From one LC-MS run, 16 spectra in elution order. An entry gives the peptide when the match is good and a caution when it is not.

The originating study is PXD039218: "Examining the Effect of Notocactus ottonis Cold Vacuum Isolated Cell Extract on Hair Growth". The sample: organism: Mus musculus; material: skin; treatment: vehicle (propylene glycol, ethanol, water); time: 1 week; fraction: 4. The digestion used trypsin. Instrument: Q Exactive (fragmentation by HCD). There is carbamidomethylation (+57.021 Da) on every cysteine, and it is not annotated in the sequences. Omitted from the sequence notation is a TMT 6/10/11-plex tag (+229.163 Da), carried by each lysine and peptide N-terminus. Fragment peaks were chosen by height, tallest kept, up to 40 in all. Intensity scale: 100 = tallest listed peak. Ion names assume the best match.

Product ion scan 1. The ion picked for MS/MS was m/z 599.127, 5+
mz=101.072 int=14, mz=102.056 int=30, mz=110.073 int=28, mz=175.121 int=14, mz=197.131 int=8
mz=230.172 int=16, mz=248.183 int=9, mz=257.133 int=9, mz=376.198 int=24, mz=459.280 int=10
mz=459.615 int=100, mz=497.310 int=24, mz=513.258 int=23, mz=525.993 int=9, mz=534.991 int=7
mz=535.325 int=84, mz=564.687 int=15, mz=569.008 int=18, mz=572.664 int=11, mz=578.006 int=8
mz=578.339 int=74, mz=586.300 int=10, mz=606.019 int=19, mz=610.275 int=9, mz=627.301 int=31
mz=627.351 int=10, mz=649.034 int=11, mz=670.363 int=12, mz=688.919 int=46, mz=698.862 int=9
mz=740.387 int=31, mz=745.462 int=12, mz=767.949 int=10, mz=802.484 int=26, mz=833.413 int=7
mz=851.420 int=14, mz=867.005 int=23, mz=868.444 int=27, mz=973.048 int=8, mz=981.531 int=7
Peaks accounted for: [(175.12, "y1 +R"), (376.20, "y3 +SN"), (513.26, "y4 +H"), (257.13, "y4++"), (627.30, "y5 +N"), (740.39, "y6 +L"), (868.44, "y7 +Q"), (981.53, "y8 +I"), (688.92, "b6++"), (459.62, "b6+++"), (745.46, "b7++ +L"), (497.31, "b7+++"), (802.48, "b8++ +N"), (535.33, "b8+++"), (867.01, "b9++ +E"), (578.34, "b9+++"), (627.35, "b10+++ +M(+15.99)"), (670.36, "b11+++ +E"), (610.28, "y5-NH3"), (851.42, "y7-NH3"), (101.07, "Q immonium"), (102.06, "E immonium"), (110.07, "H immonium"), (230.17, "tag ion")]
Best hit: KKMEGDLNEM(+15.99)EIQLNHSNR as its M+2 isotope
Estimated confidence: confident
Modifications: oxidation on M10 | Order not shown by the fragments: K1-D6, S17-N18

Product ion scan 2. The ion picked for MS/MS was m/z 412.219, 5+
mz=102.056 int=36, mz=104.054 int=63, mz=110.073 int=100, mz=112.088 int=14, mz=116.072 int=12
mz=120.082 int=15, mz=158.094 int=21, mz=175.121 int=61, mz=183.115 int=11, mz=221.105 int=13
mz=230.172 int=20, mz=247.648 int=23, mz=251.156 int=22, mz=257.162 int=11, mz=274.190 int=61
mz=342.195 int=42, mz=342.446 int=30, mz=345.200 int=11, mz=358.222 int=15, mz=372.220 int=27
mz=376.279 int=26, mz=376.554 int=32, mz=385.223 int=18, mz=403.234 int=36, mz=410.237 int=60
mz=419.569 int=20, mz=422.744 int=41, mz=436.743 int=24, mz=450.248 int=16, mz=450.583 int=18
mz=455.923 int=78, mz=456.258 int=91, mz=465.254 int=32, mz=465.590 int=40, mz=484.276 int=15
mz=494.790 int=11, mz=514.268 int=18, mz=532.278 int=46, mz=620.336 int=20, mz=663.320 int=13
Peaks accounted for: [(175.12, "y1 +R"), (274.19, "y2 +V"), (403.23, "y3 +E"), (532.28, "y4 +E"), (663.32, "y5 +M"), (345.20, "b1 +D"), (251.16, "b2++ +R"), (372.22, "b4++ +LE"), (436.74, "b5++ +E"), (376.55, "b7+++ +VR"), (419.57, "b8+++ +E"), (465.25, "b9+++ +H"), (158.09, "y1-NH3"), (257.16, "y2-NH3"), (385.22, "y3-H2O"), (514.27, "y4-H2O"), (484.28, "b2-NH3"), (620.34, "b8-NH3++"), (102.06, "E immonium"), (104.05, "M immonium"), (110.07, "H immonium"), (112.09, "R-NH3 immonium"), (230.17, "tag ion"), (465.59, "b9+++ isotope")]
Best hit: DRLEEVREHMEEVR as its M+1 isotope
Estimated confidence: confident
Modifications: only the fixed ones | Order not shown by the fragments: L3-E4, V6-R7

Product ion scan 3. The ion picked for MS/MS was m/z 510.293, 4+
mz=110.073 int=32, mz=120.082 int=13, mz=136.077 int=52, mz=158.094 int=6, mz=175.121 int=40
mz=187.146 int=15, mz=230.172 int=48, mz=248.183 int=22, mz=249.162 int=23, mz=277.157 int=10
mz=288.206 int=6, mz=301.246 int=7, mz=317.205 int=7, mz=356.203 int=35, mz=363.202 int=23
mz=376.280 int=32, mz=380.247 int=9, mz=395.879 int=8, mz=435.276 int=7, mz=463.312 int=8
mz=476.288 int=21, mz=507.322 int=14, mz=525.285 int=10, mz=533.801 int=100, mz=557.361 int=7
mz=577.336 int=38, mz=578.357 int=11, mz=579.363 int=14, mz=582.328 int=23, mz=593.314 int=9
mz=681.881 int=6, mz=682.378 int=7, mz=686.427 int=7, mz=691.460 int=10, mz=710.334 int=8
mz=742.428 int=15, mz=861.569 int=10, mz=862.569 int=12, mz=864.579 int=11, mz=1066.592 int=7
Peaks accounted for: [(175.12, "y1 +R"), (363.20, "y3 +TS"), (476.29, "y4 +I"), (577.34, "y5 +T"), (317.21, "b1 +S"), (682.38, "b4 +HLD"), (1066.59, "b7 +RID"), (533.80, "b7++"), (356.20, "b7+++"), (582.33, "b8++ +P"), (158.09, "y1-NH3"), (525.29, "b7-NH3++"), (110.07, "H immonium"), (230.17, "tag ion")]
Best hit: SHLDRIDPPTVTITSR as its M+1 isotope
Estimated confidence: confident
Modifications: only the fixed ones | Order not shown by the fragments: H2-D4, R5-D7, P9-V11, T14-S15

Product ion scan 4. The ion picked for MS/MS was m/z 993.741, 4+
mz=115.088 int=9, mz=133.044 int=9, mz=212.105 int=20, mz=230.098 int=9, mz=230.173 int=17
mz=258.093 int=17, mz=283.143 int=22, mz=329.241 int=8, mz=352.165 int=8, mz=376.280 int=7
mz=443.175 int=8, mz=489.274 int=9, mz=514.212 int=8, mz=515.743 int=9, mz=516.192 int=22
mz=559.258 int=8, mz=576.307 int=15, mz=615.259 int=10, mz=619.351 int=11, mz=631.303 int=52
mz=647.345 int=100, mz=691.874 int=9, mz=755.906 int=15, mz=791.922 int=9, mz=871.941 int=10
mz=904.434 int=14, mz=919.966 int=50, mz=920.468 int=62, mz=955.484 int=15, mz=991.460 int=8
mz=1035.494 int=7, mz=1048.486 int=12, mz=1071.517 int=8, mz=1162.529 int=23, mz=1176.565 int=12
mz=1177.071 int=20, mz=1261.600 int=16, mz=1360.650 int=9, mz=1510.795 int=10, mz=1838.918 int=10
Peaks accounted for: [(376.28, "y1 +K"), (691.87, "y9++"), (1510.80, "y11 +GA"), (755.91, "y11++"), (1838.92, "y14 +PCA"), (919.97, "y14++"), (955.48, "y15++ +A"), (1035.49, "y16++ +C"), (1176.57, "y19++ +PNA"), (329.24, "b1 +V"), (489.27, "b2 +C"), (576.31, "b3 +S"), (647.35, "b4 +A"), (904.43, "b6 +PC"), (991.46, "b7 +S"), (1048.49, "b8 +G"), (1162.53, "b9 +N"), (1261.60, "b10 +V"), (619.35, "a4"), (212.11, "int. PN"), (230.10, "int. PC-CO"), (258.09, "int. PC"), (283.14, "int. PNA"), (443.18, "int. PNAC"), (514.21, "int. PNACA"), (516.19, "int. PCSGN"), (615.26, "int. PCSGNV"), (133.04, "C(cam) immonium"), (230.17, "tag ion"), (920.47, "y14++ isotope"), (1177.07, "y19++ isotope")]
Best hit: VCSAPCSGNVVVGTPNACAPCAGAGACSGGCKK as its M+3 isotope
Estimated confidence: confident
Modifications: only the fixed ones | Order not shown by the fragments: P5-C6, V11-T14, P15-A17, P20-A22, G23-A24, G25-K32

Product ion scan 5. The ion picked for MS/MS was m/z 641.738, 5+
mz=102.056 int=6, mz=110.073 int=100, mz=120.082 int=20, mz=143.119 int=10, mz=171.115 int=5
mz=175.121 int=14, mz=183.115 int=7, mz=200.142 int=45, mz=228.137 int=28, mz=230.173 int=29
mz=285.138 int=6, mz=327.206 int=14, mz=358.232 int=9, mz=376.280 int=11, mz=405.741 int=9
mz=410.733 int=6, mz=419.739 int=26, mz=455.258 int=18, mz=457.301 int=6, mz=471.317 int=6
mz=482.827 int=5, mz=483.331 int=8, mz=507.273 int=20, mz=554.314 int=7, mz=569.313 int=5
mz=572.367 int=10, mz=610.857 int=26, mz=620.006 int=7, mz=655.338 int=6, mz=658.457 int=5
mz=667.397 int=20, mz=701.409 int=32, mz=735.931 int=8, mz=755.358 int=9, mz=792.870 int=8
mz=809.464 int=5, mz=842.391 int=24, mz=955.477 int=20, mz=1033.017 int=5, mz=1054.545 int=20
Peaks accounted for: [(175.12, "y1 +R"), (507.27, "y4 +GQF"), (554.31, "y7++ +KQD"), (610.86, "y8++ +L"), (667.40, "y9++ +I"), (735.93, "y10++ +H"), (809.46, "y11++ +F"), (1033.02, "y15++"), (358.23, "b1 +Q"), (471.32, "b2 +L"), (572.37, "b3 +T"), (701.41, "b4 +E"), (419.74, "b5++ +H"), (455.26, "b6++ +A"), (569.31, "b8++ +VE"), (655.34, "b10++ +GD"), (792.87, "b12++ +CD"), (410.73, "b5-H2O++"), (143.12, "int. AV-CO"), (171.12, "int. AV"), (285.14, "int. FH"), (102.06, "E immonium"), (110.07, "H immonium"), (120.08, "F immonium"), (230.17, "tag ion")]
Best hit: QLTEHAVEGDCDFHILKQDGQFR as its M+3 isotope
Estimated confidence: confident
Modifications: only the fixed ones | Order not shown by the fragments: V7-E8, G9-D10, C11-D12, K17-D19, G20-F22

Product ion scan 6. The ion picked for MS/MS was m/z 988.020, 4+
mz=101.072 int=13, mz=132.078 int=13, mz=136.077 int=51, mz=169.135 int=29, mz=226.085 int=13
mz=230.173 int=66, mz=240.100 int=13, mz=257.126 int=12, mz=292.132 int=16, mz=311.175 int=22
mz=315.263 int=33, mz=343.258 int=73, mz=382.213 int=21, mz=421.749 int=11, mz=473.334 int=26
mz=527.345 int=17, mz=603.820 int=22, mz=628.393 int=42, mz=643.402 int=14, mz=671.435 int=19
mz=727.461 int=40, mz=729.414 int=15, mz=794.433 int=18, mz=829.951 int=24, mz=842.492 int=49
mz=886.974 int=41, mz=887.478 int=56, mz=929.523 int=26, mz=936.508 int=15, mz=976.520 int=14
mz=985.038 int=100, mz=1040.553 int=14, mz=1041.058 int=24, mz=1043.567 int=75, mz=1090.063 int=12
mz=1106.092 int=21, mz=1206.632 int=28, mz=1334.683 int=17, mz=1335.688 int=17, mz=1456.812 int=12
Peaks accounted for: [(473.33, "y2 +PK"), (671.44, "y4 +PT"), (1456.81, "y12"), (794.43, "y13++ +M"), (829.95, "y14++ +A"), (886.97, "y15++ +N"), (936.51, "y16++ +V"), (985.04, "y17++ +P"), (1106.09, "y19++ +NQ"), (343.26, "b1 +I"), (527.35, "b3 +PS"), (628.39, "b4 +T"), (727.46, "b5 +V"), (842.49, "b6 +D"), (929.52, "b7 +S"), (1043.57, "b8 +N"), (1206.63, "b9 +Y"), (1334.68, "b10 +Q"), (976.52, "y17-NH3++"), (1040.55, "y18-NH3++"), (315.26, "a1"), (257.13, "int. QQ"), (292.13, "int. YQ"), (311.18, "int. PVN"), (382.21, "int. PVNA"), (101.07, "Q immonium"), (136.08, "Y immonium"), (230.17, "tag ion"), (887.48, "y15++ isotope"), (1041.06, "y18-NH3++ isotope"), (1335.69, "b10 isotope")]
Best hit: IPSTVDSNYQQSSVNQPVNAMSSQAANARPTPK as its M+3 isotope
Estimated confidence: probable
Modifications: only the fixed ones | Order not shown by the fragments: P2-S3, Q11-V14, N15-Q16, S22-R29, P30-T31, P32-K33

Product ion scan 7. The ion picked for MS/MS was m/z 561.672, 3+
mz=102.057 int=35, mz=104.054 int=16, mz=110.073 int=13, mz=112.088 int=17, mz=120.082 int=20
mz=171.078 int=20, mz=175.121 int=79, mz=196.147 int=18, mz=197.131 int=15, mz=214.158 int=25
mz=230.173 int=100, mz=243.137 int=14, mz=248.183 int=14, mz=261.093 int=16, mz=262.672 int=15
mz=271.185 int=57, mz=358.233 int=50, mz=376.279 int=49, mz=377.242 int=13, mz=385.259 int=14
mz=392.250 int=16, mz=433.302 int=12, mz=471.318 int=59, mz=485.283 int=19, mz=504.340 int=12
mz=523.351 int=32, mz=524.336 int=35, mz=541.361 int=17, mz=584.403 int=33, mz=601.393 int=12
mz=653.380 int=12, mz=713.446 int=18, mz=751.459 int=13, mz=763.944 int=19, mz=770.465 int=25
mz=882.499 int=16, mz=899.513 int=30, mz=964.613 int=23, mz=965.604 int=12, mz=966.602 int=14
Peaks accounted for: [(175.12, "y1 +R"), (541.36, "y4 +PLR"), (271.19, "y4++"), (392.25, "y6++ +LE"), (485.28, "y8++ +GE"), (358.23, "b1 +Q"), (471.32, "b2 +L"), (584.40, "b3 +L"), (713.45, "b4 +E"), (770.47, "b5 +G"), (899.51, "b6 +E"), (523.35, "y4-H2O"), (524.34, "y4-NH3"), (262.67, "y4-NH3++"), (653.38, "y5-NH3"), (243.14, "int. LE"), (102.06, "E immonium"), (112.09, "R-NH3 immonium"), (230.17, "tag ion")]
Best hit: QLLEGELEPLRR as its M+1 isotope
Estimated confidence: confident
Modifications: only the fixed ones | Order not shown by the fragments: L7-E8, P9-R11

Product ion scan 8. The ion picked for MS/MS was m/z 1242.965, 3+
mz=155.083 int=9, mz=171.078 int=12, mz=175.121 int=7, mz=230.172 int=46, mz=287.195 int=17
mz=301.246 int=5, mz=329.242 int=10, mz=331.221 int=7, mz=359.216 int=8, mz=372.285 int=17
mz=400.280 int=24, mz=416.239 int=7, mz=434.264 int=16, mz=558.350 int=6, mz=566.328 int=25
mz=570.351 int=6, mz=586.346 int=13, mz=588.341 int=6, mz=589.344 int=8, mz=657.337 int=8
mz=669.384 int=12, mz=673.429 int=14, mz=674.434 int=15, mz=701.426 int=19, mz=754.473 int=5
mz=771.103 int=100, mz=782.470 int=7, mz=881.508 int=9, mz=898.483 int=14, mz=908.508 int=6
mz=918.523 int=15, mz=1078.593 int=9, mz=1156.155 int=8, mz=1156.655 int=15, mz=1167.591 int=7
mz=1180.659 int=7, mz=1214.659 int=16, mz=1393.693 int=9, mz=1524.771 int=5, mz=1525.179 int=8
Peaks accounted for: [(175.12, "y1 +R"), (416.24, "y7++"), (1393.69, "y25++"), (329.24, "b1 +V"), (400.28, "b2 +A"), (586.35, "b4 +GE"), (301.25, "a1"), (372.29, "a2"), (558.35, "a4"), (230.17, "tag ion")]
Best hit: VAGEPAADGTVACPCCQAPTRPQALSTNLQLSR as its M+1 isotope
Estimated confidence: possible

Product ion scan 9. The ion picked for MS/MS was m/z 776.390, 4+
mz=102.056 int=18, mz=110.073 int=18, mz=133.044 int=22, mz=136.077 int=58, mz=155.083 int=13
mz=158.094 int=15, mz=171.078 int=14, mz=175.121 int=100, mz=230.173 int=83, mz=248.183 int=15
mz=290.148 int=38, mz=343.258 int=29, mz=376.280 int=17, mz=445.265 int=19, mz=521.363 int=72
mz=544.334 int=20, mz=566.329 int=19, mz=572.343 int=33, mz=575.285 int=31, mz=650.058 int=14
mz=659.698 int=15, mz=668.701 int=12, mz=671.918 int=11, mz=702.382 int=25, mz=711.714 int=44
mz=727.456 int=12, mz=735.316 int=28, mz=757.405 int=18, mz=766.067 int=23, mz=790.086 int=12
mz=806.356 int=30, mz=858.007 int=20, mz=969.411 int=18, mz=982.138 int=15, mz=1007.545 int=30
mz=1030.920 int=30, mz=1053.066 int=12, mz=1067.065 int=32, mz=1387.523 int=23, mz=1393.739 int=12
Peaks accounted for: [(175.12, "y1 +R"), (290.15, "y2 +D"), (575.29, "y5 +GVE"), (735.32, "y6 +C"), (806.36, "y7 +A"), (969.41, "y8 +Y"), (1387.52, "y11 +ECE"), (1030.92, "y16++"), (343.26, "b1 +L"), (521.36, "b5++"), (858.01, "b10++"), (572.34, "b10+++"), (668.70, "b12+++ +EC"), (1067.07, "b13++ +E"), (711.71, "b13+++"), (766.07, "b14+++ +Y"), (158.09, "y1-NH3"), (727.46, "b8-NH3++"), (102.06, "E immonium"), (133.04, "C(cam) immonium"), (136.08, "Y immonium"), (230.17, "tag ion")]
Best hit: LIIKDCRLEDECEYACGVEDR as its M+1 isotope
Estimated confidence: confident
Modifications: only the fixed ones | Order not shown by the fragments: I2-D5, C6-D10, E11-C12, G17-E19

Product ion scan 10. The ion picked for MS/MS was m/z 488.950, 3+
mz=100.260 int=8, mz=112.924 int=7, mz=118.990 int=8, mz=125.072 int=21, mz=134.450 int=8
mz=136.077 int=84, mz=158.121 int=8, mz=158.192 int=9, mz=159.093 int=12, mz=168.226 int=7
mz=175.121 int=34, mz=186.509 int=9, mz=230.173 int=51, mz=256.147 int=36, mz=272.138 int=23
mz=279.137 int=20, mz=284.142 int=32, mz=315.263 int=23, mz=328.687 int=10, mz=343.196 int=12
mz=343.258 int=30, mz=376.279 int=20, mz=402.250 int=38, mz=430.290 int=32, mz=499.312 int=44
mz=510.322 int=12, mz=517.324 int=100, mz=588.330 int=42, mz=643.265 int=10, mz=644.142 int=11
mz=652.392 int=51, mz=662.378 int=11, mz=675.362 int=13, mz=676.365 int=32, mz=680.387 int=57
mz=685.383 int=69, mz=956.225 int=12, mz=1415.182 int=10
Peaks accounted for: [(175.12, "y1 +R"), (402.25, "y3 +IN"), (588.33, "y4 +W"), (685.38, "y5 +P"), (343.20, "y5++"), (343.26, "b1 +I"), (430.29, "b2 +S"), (517.32, "b3 +S"), (680.39, "b4 +Y"), (272.14, "y2-NH3"), (499.31, "b3-H2O"), (662.38, "b4-H2O"), (315.26, "a1"), (652.39, "a4"), (256.15, "int. PW-CO"), (284.14, "int. PW"), (136.08, "Y immonium"), (159.09, "W immonium"), (230.17, "tag ion")]
Best hit: ISSYVPWINR as its M+1 isotope
Estimated confidence: confident
Modifications: only the fixed ones | Order not shown by the fragments: I8-N9

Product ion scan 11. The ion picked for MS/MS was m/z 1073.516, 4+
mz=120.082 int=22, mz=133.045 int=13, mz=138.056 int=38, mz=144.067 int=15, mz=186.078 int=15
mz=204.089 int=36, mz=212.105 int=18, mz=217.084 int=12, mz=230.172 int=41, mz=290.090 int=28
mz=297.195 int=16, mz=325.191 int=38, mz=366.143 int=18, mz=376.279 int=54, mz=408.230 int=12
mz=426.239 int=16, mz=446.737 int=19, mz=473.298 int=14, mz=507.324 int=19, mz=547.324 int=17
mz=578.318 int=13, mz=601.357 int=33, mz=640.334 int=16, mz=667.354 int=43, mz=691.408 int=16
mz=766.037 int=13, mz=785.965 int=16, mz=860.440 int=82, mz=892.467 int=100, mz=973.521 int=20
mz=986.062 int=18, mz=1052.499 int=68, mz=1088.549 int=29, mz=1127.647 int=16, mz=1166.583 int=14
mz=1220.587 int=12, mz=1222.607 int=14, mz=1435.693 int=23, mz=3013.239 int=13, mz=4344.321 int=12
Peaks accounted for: [(376.28, "y1 +K"), (507.32, "y2 +M"), (667.35, "y3 +C"), (892.47, "y5 +PQ"), (446.74, "y5++"), (1052.50, "y6 +C"), (473.30, "b3 +VGS"), (601.36, "b4 +Q"), (860.44, "b7 +GSD"), (973.52, "b8 +L"), (1088.55, "b9 +D"), (217.08, "int. ES"), (325.19, "int. PIN"), (426.24, "int. TPIN"), (640.33, "int. PINTVD"), (120.08, "F immonium"), (133.05, "C(cam) immonium"), (230.17, "tag ion")]
Best hit: VGSQGSDLDSSATPINTVDVNNESSSEGFICPQCMK as its M+2 isotope
Estimated confidence: unlikely
Alternative assignments: VGSQGSDLDSSATPIN(+0.98)TVDVNNESSSEGFICPQCMK as its M+1 isotope (unlikely); VGSQGSDLDSSATPINTVDVN(+0.98)NESSSEGFICPQCMK as its M+1 isotope (unlikely); VGSQGSDLDSSATPINTVDVNN(+0.98)ESSSEGFICPQCMK as its M+1 isotope (unlikely)
Either deamidation, or the instrument picked a heavier isotope.

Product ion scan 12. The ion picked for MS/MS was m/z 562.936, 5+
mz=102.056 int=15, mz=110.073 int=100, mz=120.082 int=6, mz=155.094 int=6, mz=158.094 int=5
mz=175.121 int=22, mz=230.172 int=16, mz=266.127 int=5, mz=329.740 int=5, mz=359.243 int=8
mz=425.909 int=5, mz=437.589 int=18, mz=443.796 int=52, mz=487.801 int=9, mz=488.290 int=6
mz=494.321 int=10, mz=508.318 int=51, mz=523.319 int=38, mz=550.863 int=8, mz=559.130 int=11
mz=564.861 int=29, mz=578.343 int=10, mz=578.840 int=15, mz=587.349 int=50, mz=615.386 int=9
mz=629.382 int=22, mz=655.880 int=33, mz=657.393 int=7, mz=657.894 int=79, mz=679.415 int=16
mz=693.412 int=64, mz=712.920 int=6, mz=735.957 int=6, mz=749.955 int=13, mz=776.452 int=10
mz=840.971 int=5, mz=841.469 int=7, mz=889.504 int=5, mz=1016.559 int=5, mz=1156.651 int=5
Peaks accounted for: [(175.12, "y1 +R"), (359.24, "y3 +LA"), (488.29, "y4 +E"), (487.80, "y6++ +KE"), (523.32, "y7++ +A"), (587.35, "y8++ +Q"), (655.88, "y9++ +H"), (437.59, "y9+++"), (776.45, "y12++ +GAL"), (840.97, "y13++ +E"), (329.74, "b2++ +AK"), (443.80, "b4++ +LD"), (508.32, "b5++ +E"), (564.86, "b6++ +L"), (629.38, "b7++ +E"), (657.89, "b8++ +G"), (693.41, "b9++ +A"), (749.96, "b10++ +L"), (158.09, "y1-NH3"), (578.34, "y8-H2O++"), (578.84, "y8-NH3++"), (559.13, "prec-NH3^5"), (266.13, "int. HQ"), (102.06, "E immonium"), (110.07, "H immonium"), (230.17, "tag ion"), (841.47, "y13++ isotope")]
Best hit: AKLDELEGALHQAKEELAR as its M+2 isotope
Estimated confidence: confident
Modifications: only the fixed ones | Order not shown by the fragments: A1-K2, L3-D4, K14-E15, L17-A18

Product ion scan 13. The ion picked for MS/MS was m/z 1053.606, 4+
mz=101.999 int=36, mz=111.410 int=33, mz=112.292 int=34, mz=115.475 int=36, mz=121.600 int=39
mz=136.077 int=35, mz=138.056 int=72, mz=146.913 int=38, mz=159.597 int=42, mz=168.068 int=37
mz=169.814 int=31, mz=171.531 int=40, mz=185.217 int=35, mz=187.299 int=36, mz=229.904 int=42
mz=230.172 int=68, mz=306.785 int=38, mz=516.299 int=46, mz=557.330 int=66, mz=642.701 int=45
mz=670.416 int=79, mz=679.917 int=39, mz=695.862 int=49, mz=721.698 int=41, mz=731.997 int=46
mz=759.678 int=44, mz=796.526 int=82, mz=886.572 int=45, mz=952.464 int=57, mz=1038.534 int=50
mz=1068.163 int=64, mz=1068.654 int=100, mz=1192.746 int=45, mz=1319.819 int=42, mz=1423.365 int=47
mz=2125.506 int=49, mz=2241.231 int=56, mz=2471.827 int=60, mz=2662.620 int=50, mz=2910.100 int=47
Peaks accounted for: [(952.46, "y9"), (1038.53, "y19++"), (557.33, "b3 +QAQ"), (670.42, "b4 +I"), (796.53, "b11++"), (1068.16, "b16++"), (136.08, "Y immonium"), (230.17, "tag ion")]
Best hit: QAQIPLAAVIKPFADIPPNETPLYLVNHGESGPVR as its M+1 isotope
Estimated confidence: possible

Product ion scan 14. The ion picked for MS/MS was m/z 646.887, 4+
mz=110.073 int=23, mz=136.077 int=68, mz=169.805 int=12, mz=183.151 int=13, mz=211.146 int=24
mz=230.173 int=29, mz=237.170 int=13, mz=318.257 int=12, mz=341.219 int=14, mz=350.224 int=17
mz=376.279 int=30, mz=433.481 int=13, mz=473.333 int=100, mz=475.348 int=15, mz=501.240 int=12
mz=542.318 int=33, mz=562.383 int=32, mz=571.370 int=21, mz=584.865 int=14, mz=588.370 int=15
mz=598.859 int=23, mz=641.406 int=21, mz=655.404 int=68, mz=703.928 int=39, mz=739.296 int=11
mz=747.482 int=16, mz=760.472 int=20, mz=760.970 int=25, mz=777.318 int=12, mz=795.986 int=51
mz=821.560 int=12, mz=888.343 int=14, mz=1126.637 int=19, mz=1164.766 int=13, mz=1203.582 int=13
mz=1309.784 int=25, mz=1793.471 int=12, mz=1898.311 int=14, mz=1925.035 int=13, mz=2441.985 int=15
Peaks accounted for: [(376.28, "y1 +K"), (473.33, "y2 +P"), (237.17, "y2++"), (542.32, "b7++"), (598.86, "b8++ +L"), (655.40, "b9++ +L"), (703.93, "b10++ +P"), (760.47, "b11++ +L"), (795.99, "b12++ +A"), (183.15, "int. PL-CO"), (211.15, "int. PL"), (136.08, "Y immonium"), (230.17, "tag ion"), (760.97, "b11++ isotope")]
Best hit: MLRPLNELLPLAYIEDPK as its M+1 isotope
Estimated confidence: probable
Modifications: only the fixed ones | Order not shown by the fragments: M1-E7, Y13-D16

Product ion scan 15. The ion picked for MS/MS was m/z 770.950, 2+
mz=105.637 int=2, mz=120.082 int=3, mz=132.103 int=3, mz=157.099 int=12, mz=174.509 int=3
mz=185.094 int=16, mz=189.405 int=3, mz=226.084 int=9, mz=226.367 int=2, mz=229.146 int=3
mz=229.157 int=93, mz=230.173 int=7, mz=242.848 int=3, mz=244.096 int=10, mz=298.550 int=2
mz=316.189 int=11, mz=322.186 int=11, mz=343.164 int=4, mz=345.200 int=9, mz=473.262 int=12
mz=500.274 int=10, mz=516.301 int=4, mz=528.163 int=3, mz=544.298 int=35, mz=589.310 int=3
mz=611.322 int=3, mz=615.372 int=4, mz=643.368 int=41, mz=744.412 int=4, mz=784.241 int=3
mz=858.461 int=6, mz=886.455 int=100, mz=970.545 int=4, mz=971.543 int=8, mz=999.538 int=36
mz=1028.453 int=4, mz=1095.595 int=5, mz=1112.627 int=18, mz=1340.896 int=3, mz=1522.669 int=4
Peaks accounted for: [(132.10, "y1 +L"), (229.16, "y2 +P"), (316.19, "y3 +S"), (345.20, "b1 +D"), (473.26, "b2 +Q"), (544.30, "b3 +A"), (643.37, "b4 +V"), (886.46, "b6 +EN"), (999.54, "b7 +I"), (1112.63, "b8 +L"), (1095.60, "b8-NH3"), (516.30, "a3"), (615.37, "a4"), (858.46, "a6"), (971.54, "a7"), (157.10, "int. SP-CO"), (185.09, "int. SP"), (226.08, "int. EN-H2O"), (244.10, "int. EN"), (343.16, "int. VEN"), (230.17, "tag ion")]
Best hit: DQAVENILLSPL
Estimated confidence: confident
Modifications: only the fixed ones | Order not shown by the fragments: E5-N6

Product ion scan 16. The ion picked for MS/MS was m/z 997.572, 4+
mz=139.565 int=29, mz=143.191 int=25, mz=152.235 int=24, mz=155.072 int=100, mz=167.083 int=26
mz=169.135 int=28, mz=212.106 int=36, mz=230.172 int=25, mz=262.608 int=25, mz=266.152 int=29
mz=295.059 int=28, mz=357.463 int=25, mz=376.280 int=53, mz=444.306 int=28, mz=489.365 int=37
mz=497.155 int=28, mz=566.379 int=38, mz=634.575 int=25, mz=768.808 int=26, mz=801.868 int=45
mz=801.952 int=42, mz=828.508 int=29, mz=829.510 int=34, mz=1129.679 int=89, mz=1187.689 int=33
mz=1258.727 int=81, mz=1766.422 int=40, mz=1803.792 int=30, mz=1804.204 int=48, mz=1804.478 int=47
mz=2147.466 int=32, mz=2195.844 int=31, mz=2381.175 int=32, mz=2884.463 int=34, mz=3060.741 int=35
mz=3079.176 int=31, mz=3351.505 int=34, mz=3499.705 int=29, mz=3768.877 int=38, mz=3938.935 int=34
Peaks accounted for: [(376.28, "y1 +K"), (489.37, "y2 +L"), (1129.68, "y8"), (3060.74, "y27"), (444.31, "b2 +LT"), (828.51, "b6"), (1187.69, "b9 +PVY"), (1258.73, "b10 +A"), (230.17, "tag ion"), (829.51, "b6 isotope")]
Best hit: LTPSVTPVYAPGFPSVVAPNFSLGVEPNSLQTLK as its M+2 isotope
Estimated confidence: possible